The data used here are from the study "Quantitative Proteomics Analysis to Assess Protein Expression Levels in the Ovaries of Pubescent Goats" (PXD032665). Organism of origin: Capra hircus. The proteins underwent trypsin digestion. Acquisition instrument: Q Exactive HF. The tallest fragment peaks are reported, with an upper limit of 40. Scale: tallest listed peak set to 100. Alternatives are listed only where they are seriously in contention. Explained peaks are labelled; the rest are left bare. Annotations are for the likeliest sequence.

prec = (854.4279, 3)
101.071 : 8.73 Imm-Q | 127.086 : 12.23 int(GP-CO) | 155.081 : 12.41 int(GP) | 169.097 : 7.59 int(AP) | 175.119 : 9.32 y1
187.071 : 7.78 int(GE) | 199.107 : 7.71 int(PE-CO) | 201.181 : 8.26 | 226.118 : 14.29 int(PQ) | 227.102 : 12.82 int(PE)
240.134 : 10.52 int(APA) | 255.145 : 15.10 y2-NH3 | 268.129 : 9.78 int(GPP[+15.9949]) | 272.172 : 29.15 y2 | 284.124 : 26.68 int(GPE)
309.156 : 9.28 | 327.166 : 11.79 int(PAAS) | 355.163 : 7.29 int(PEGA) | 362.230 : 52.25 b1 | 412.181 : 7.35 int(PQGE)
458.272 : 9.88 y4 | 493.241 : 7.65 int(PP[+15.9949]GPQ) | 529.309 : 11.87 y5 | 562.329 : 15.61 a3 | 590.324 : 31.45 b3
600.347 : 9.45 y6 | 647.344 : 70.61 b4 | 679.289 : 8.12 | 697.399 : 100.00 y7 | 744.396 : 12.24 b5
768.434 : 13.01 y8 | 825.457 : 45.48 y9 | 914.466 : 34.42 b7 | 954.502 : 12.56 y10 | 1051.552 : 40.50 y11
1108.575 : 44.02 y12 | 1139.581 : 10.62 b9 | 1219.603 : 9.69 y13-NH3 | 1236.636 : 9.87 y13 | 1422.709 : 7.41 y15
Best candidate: [+304.2054]-GPMGPP[+15.9949]GPQGEQGPEGAPAASVPR
How sure: confident, 98%
Runners-up: none
PTMs: an iTRAQ 8-plex tag on the N-terminus and oxidation on P6
Molecular formula: C102[13C]7H173N32[15N]O36S
Calculated monoisotopic mass: 2560.2647 Da
Precursor error: -1.1 ppm
Intensity explained: 97%
Cleavages seen: 18 of 23
Measured neutral mass: 2560.262 Da